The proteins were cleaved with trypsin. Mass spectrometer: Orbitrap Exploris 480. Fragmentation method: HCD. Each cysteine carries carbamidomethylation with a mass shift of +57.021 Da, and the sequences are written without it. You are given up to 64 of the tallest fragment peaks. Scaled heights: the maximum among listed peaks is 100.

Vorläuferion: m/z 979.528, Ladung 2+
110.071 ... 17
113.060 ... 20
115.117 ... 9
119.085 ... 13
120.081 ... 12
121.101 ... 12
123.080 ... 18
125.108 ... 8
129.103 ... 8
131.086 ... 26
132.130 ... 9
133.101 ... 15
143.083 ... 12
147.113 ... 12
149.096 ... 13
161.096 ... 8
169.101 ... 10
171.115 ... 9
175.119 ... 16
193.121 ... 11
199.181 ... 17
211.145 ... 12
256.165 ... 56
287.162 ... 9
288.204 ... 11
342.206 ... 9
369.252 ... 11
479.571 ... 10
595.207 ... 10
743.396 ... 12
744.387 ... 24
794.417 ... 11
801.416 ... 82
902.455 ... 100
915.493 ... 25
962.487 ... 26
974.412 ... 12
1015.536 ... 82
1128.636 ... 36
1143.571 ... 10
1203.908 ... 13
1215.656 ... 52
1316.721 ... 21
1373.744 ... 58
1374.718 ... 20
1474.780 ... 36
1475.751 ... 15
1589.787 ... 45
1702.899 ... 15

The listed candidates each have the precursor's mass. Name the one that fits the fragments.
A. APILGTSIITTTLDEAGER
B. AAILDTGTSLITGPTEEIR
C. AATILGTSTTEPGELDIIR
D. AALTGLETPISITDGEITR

B fits best.

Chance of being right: 0.99
Explained peaks:
- b2, 143.083
- y1, 175.119
- b3, 256.165
- y2, 288.204
- int. ILD, 342.206
- b4, 369.252
- b8, 743.396
- y6, 744.387
- y7, 801.416
- y8, 902.455
- y9, 1015.536
- y10, 1128.636
- y11, 1215.656
- y12, 1316.721
- y13, 1373.744
- y14, 1474.780
- y15, 1589.787
- y16, 1702.899